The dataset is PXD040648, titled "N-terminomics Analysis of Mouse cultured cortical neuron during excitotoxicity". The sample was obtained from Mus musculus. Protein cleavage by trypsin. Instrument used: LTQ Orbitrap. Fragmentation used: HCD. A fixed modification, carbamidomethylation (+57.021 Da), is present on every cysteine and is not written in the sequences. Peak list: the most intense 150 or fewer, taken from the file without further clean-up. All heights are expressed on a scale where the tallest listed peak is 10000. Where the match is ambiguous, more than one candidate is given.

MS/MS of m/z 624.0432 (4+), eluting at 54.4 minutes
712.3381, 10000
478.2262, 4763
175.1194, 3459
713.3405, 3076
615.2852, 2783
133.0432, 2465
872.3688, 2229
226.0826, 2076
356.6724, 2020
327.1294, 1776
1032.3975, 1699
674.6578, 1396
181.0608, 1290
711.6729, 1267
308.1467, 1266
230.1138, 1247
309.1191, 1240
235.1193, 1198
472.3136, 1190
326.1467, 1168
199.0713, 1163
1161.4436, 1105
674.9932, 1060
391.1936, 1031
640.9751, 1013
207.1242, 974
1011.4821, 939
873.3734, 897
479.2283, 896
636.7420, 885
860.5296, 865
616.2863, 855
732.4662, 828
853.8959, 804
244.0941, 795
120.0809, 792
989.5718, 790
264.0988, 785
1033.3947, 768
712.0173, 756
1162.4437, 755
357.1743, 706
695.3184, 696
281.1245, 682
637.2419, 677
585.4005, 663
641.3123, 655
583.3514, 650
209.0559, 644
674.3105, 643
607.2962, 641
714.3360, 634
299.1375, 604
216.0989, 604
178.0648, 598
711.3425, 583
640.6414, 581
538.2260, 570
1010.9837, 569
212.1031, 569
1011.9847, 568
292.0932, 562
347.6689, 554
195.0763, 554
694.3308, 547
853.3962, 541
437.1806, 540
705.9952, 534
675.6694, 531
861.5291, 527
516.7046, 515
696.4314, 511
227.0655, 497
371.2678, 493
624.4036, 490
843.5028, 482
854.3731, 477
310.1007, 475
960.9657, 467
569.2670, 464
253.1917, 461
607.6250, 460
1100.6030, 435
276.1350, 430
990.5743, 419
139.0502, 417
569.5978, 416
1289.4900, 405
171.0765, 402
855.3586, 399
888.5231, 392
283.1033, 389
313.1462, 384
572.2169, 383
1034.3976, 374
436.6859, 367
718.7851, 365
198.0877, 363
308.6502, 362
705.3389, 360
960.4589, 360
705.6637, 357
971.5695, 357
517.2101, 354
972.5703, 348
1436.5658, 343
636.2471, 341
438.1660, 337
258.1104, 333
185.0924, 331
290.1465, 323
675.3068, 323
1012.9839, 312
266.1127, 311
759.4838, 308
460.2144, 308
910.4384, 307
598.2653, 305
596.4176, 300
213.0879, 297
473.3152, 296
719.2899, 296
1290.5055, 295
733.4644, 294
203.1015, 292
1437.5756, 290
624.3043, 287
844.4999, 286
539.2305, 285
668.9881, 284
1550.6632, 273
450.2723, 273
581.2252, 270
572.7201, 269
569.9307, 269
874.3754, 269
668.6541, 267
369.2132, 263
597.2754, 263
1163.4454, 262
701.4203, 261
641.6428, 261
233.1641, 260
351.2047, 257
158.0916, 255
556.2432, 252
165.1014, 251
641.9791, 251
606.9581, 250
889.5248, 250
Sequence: ENTQTTIK[Dimethyl]LFQECCPHSTDR
Probability: 85%
Alternatives: none found
Calculated monoisotopic mass: 2492.1424 Da
Mass error: +0.5 ppm
Explained intensity: 68%
Protein: Heterogeneous nuclear ribonucleoprotein K (Hnrnpk, P61979)
Protein positions: 172-191
Organism: Mus musculus
Neutral mass: 2492.144 Da
Peaks accounted for: 712.3381 y6 | 478.2262 y4 | 175.1194 y1 | 713.3405 y6 iso1 | 615.2852 y5 | 133.0432 immonium C(cam) | 872.3688 y7 | 226.0826 b2-H2O | 356.6724 y6++ | 327.1294 b3-H2O | 1032.3975 y8 | 308.1467 y5++ | 230.1138 internal TQ | 235.1193 internal PH | 472.3136 internal TTIK[Dimethyl] | 326.1467 internal HST | 1161.4436 y9 | 391.1936 y3 | 640.9751 y15+++ iso1 | 207.1242 internal PH-CO | 1011.4821 y16++ iso1 | 873.3734 y7 iso1 | 479.2283 y4 iso1 | 636.7420 y10-NH3++ | 616.2863 y5 iso1 | 853.8959 y13++ iso1 | 244.0941 b2 | 120.0809 immonium F | 1033.3947 y8 iso1 | 1162.4437 y9 iso1 | 357.1743 y6++ iso1 | 695.3184 y6-NH3 | 637.2419 y10-NH3++ iso1 | 641.3123 y15+++ iso2 | 299.1375 y5-H2O++ | 216.0989 a2 | 640.6414 y15+++ | 538.2260 internal PHSTD | 1010.9837 y16++ | 212.1031 internal TQ-H2O | 1011.9847 y16++ iso2 | 347.6689 y6-H2O++ | 694.3308 y6-H2O | 853.3962 y13++ | 516.7046 y8++ | 227.0655 b2-NH3 | 371.2678 internal TIK[Dimethyl] | 960.9657 y15++ iso1 | 569.2670 y13+++ | 276.1350 internal FQ | 569.5978 y13+++ iso1 | 1289.4900 y10 | 572.2169 y9-H2O++ | 1034.3976 y8 iso2 | 436.6859 y7++ | 718.7851 y11++ | 308.6502 y5++ iso1 | 960.4589 y15++ | 517.2101 y8++ iso1 | 1436.5658 y11 | 636.2471 y10-H2O++ | 258.1104 internal QE | 185.0924 internal TT-H2O | 290.1465 y2 | 460.2144 y4-H2O | 473.3152 internal TTIK[Dimethyl] iso1 | 719.2899 y11++ iso1 | 203.1015 internal TT | 1437.5756 y11 iso1 | 539.2305 internal PHSTD iso1 | 581.2252 y9++ | 572.7201 y9-H2O++ iso1 | 569.9307 y13+++ iso2 | 874.3754 y7 iso2 | 597.2754 y5-H2O | 1163.4454 y9 iso2 | 641.6428 y15+++ iso3 | 158.0916 y1-NH3 | 606.9581 y14+++